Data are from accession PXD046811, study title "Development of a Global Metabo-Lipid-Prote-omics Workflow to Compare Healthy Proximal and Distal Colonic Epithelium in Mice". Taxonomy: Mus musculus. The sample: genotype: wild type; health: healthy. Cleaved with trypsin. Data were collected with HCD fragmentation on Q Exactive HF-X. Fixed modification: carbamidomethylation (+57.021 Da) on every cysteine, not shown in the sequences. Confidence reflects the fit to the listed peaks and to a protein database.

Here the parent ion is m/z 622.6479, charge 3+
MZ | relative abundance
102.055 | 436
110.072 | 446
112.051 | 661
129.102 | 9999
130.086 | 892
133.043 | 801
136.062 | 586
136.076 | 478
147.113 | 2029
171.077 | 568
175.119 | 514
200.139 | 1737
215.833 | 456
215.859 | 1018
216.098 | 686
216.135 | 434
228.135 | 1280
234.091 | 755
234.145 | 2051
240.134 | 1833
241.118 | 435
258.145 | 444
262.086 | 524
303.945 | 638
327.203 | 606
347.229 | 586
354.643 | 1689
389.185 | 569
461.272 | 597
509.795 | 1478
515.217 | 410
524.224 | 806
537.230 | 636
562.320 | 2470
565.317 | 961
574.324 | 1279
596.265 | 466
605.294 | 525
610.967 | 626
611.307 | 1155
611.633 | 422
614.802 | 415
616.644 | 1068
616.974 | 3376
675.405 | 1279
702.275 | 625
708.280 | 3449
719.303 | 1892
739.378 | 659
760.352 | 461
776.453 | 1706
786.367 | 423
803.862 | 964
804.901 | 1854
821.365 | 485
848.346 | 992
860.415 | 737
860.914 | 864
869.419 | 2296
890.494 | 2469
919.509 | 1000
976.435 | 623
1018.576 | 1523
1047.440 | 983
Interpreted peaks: 102.055 (Imm-E), 129.102 (y1-H2O), 130.086 (y1-NH3), 147.113 (y1), 200.139 (int(NL-CO)), 216.098 (int(TN)), 216.135 (y2-H2O), 228.135 (int(NL)), 234.145 (y2), 240.134 (b2-H2O), 241.118 (b2-NH3), 258.145 (b2), 347.229 (y3), 389.185 (b3), 461.272 (y4), 509.795 (y9 2+), 537.230 (b9-NH3 2+), 562.320 (y5), 565.317 (y10-H2O 2+), 574.324 (y10 2+), 596.265 (b10 2+), 616.644 (prec-H2O 3+), 616.974 (prec-NH3 3+), 675.405 (y6), 702.275 (b6-NH3), 719.303 (b6), 739.378 (y13 2+), 760.352 (b13 2+), 776.453 (y7), 804.901 (y14 2+), 848.346 (b7), 860.415 (b15 2+), 860.914 (y15-NH3 2+), 869.419 (y15 2+), 890.494 (y8), 976.435 (b8)
Candidates, best first:
1. KEMTNDEKNTITNLSK, confident
Mods: none
Molecular formula: C76H132N22O30S
Calculated mass: 1864.9200 Da
Precursor mass error: +1.0 ppm
Matched intensity: 69%
Cleavages seen: 13 of 15
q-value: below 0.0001
Source protein: DNA topoisomerase 1 (Top1, Q04750)
Protein positions: 286-301
Organism: Mus musculus